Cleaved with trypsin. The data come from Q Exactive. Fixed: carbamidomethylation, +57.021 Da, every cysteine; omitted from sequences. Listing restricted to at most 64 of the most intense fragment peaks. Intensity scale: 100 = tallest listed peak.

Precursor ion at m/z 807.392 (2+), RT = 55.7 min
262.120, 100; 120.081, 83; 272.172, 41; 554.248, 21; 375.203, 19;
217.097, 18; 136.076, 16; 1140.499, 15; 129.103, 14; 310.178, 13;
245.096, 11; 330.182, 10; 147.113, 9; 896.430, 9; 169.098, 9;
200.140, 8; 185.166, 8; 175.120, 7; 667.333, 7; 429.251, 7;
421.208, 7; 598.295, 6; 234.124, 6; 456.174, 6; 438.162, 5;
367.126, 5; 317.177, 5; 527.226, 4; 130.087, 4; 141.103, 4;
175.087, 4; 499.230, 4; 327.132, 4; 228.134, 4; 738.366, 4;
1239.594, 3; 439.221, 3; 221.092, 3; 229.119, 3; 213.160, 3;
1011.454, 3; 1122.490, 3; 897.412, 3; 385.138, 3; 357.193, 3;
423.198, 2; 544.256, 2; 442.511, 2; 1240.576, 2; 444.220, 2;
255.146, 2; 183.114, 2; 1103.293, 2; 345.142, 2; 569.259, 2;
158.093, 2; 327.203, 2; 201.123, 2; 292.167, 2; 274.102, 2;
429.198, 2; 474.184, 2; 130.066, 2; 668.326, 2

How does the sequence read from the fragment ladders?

Precursor record: m/z 807.392 | charge 2+ | neutral mass 1612.769 Da.

y series from the C-terminal end, starting value H2O + H+ (19.018):
y1 147.113: +128.095 = K
y2 310.178: +163.065 = Y
y3 439.221: +129.043 = E
y4 554.248: +115.027 = D
y5 667.333: +113.085 = L/I
y6 738.366: +71.033 = A
y8 896.430: +158.064 = a gap that may be A + S, or G + T (this step gives no order)
y9 1011.454: +115.024 = tentatively D
y10 1140.499: +129.045 = E
Remainder from the last y ion to MH+: 473.28 = residues left unassigned

From the N-terminus, the b series, with one proton (1.007) as its origin:
b2 262.120: +261.113 = a gap that may be F + N (this step gives no order)
b3 375.203: +113.083 = L/I

The complement of y 1140.499 lies 99.08 from b 375.203: V

Partial sequence: [261.113 Da]LVE[115.024 Da][158.064 Da]ALDEYK. Each L may be isoleucine.

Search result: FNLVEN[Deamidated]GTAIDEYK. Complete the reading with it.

FN weighs 261.111, for the gap of 261.113.
N[Deamidated] weighs 115.027, for the gap of 115.024.
GT weighs 158.069, for the gap of 158.064.
The whole peptide comes to 1612.762 Da, against 1612.769 measured.

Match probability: 98%
What each peak is: 262.120 = b2, 120.081 = imm(F), 554.248 = y4, 375.203 = b3, 136.076 = imm(Y), 1140.499 = y10, 129.103 = y1-H2O, 310.178 = y2, 245.096 = b2-NH3, 147.113 = y1, 896.430 = y8, 200.140 = int NL-CO, 185.166 = int LV-CO, 667.333 = y5, 421.208 = y3-H2O, 234.124 = a2, 130.087 = y1-NH3, 228.134 = int NL, 738.366 = y6, 1239.594 = y11, 439.221 = y3, 229.119 = int VE, 213.160 = int LV, 1011.454 = y9, 1122.490 = y10-H2O, 357.193 = b3-H2O, 345.142 = int N[Deamidated]GTA, 327.203 = int NLV, 201.123 = int VE-CO, 292.167 = y2-H2O, 274.102 = int N[Deamidated]GT, 429.198 = int AIDE, 668.326 = y12-NH3++